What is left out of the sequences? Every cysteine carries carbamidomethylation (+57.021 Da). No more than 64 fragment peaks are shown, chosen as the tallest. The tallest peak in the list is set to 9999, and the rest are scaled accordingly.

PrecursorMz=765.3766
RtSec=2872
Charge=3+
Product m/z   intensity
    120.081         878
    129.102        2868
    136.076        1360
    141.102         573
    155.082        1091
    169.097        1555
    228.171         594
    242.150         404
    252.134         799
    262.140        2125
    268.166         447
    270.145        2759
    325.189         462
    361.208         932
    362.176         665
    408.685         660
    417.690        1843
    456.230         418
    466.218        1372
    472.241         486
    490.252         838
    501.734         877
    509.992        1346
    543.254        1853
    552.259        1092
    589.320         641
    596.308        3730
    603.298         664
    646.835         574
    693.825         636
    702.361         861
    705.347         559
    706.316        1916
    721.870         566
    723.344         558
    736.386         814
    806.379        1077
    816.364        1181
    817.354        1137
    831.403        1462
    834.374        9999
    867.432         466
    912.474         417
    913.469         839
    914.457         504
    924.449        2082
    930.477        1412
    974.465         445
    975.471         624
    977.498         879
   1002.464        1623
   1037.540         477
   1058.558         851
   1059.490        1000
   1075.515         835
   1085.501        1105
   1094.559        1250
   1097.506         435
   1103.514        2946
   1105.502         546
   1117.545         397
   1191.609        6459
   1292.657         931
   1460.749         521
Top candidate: QREEYQPATPGLGMFVEVKD, secure, 99%
PTMs: none
Theoretical neutral mass: 2293.1049 Da
Share of listed intensity explained: 80%
Bonds covered: 15 of 19
Residues whose order the peaks leave open: Q1-E4, K19-D20
Peaks accounted for:
262.140 → y2
361.208 → y3
490.252 → y4
589.320 → y5
736.386 → y6
867.432 → y7
924.449 → y8
1037.540 → y9
1094.559 → y10
1191.609 → y11
596.308 → y11++
1292.657 → y12
646.835 → y12++
1460.749 → y14
543.254 → b4
706.316 → b5
834.374 → b6
417.690 → b6++
466.218 → b7++
1002.464 → b8
501.734 → b8++
1103.514 → b9
552.259 → b9++
472.241 → y4-H2O
721.870 → y14-H2O++
816.364 → b6-H2O
817.354 → b6-NH3
408.685 → b6-H2O++
1085.501 → b9-H2O
705.347 → b13-H2O++
806.379 → a6
974.465 → a8
1075.515 → a9
141.102 → internal PA-CO
155.082 → internal PG
169.097 → internal PA
228.171 → internal VK
252.134 → internal PAT-H2O
268.166 → internal PGL
270.145 → internal PAT
325.189 → internal PGLG
456.230 → internal PGLGM
603.298 → internal PGLGMF
120.081 → immonium F
136.076 → immonium Y

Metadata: Sample: Homo sapiens. MS2 fragmentation method: HCD.